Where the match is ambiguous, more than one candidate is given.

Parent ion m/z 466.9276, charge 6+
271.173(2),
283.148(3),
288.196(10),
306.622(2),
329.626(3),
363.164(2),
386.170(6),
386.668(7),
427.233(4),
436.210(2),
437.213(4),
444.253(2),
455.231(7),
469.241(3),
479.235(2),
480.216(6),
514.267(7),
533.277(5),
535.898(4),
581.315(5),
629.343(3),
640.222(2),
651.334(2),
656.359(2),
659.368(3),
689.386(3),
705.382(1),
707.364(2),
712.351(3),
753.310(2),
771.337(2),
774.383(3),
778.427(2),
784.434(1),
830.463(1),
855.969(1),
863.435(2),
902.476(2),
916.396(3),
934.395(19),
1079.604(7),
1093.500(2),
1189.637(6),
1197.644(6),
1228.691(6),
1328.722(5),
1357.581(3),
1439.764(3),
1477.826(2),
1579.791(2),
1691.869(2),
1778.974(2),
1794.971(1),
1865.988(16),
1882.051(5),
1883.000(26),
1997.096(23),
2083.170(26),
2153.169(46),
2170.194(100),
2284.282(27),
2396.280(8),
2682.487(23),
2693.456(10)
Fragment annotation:
m/z 288.20: y2 +LR
m/z 656.36: y5 +RPD
m/z 1189.64: y9
m/z 1883.00: y14
m/z 2083.17: y16 +SI
m/z 2170.19: y17 +S
m/z 2682.49: y22
m/z 514.27: b5
m/z 1197.64: b20^2
m/z 271.17: y2-NH3
m/z 1328.72: y10-NH3
m/z 1865.99: y14-NH3
m/z 2153.17: y17-NH3
m/z 444.25: int. SSIR
Peptide call: NARATLSSIRHMIRKNKYRPDLR
Assignment confidence: 90%
Alternatives: none
PTMs: none
Theoretical neutral mass: 2795.5566 Da
Mass error: -12.4 ppm
Matched intensity: 55%
Bond coverage: 9 of 22
Organism: Homo sapiens
Precursor neutral mass: 2795.522 Da

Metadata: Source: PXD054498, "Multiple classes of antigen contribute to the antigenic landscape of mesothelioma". Origin (species): Homo sapiens. Protease digestion: not performed. The measurements were made on Bruker Daltonics timsTOF series.